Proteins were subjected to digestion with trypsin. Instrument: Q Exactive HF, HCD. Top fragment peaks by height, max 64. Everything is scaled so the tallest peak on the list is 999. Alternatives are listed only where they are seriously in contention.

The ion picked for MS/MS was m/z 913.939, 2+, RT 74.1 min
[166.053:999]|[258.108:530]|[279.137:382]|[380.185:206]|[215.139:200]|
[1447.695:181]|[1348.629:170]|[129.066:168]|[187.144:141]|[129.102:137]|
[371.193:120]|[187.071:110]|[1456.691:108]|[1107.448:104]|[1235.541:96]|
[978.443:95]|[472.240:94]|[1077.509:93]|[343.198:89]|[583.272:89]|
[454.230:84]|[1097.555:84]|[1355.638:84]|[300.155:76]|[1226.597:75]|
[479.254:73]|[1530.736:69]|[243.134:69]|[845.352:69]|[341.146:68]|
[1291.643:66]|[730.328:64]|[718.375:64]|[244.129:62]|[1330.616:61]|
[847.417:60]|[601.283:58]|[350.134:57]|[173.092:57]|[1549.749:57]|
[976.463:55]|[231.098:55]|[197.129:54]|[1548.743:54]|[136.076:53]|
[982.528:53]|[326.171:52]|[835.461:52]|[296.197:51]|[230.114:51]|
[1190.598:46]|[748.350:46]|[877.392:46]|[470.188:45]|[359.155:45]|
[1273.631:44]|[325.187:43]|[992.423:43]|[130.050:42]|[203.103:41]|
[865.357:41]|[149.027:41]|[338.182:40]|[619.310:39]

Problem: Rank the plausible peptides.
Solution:
#1 AGELTEEDFDKIVTIM[+15.9949] [99%]

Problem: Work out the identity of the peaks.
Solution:
b2 129.066
y1 166.053
int(GE) 187.071
int(TE-CO) 203.103
y2-CH4SO 215.139
a3 230.114
int(TE) 231.098
int(EL) 243.134
int(DK) 244.129
b3 258.108
y2 279.137
int(GEL) 300.155
a4 343.198
b4 371.193
y3 380.185
b5-H2O 454.230
b5 472.240
y4 479.254
b6-H2O 583.272
b6 601.283
b7 730.328
y7 835.461
b8 845.352
y8 982.528
b9 992.423
y9 1097.555
b10 1107.448
y10 1226.597
b11 1235.541
y11-CH4SO 1291.643
b12-H2O 1330.616
b12 1348.629
y11 1355.638
b13 1447.695
y12 1456.691
b14-H2O 1530.736
b14 1548.743
b14 13C 1549.749

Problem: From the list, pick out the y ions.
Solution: y1, y2, y3, y4, y7, y8, y9, y10, y11 and y12.

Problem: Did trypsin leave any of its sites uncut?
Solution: Count: 1. Location: after K11.